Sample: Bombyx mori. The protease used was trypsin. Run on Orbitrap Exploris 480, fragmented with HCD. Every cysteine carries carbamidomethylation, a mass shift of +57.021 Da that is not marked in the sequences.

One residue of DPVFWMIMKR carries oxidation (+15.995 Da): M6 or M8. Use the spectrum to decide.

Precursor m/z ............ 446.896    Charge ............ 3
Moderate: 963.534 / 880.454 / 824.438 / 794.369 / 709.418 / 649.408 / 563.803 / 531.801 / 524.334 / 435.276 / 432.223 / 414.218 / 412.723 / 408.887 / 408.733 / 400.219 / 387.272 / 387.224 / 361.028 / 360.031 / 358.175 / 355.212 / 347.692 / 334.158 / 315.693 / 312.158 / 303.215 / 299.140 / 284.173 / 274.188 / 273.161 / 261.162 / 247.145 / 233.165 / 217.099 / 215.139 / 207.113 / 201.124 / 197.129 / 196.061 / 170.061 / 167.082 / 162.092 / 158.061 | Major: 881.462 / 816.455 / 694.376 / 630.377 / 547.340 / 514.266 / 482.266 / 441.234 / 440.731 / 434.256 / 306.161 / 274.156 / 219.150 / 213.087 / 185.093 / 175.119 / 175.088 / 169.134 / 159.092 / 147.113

For y3 at 434.256 and y4 at 547.340, M6 gives a match and placement on M8 gives none. With the modification at M6, the peptide reads DPVFWM[Oxidation]IMKR.

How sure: 0.99
Ions assigned: W immonium at 159.092; y1 at 175.119; a2 at 185.093; b2 at 213.087; y2 at 303.215; b3 at 312.158; y5-64(2+) at 315.693; y5(2+) at 347.692; y6-64(2+) at 408.733; y6-17(2+) at 432.223; y3 at 434.256; y6(2+) at 440.731; y6(2+) iso1 at 441.234; y7-64(2+) at 482.266; y7(2+) at 514.266; y8-64(2+) at 531.801; y4 at 547.340; y8(2+) at 563.803; y5-64 at 630.377; y5 at 694.376; y6-64 at 816.455; y6 at 880.454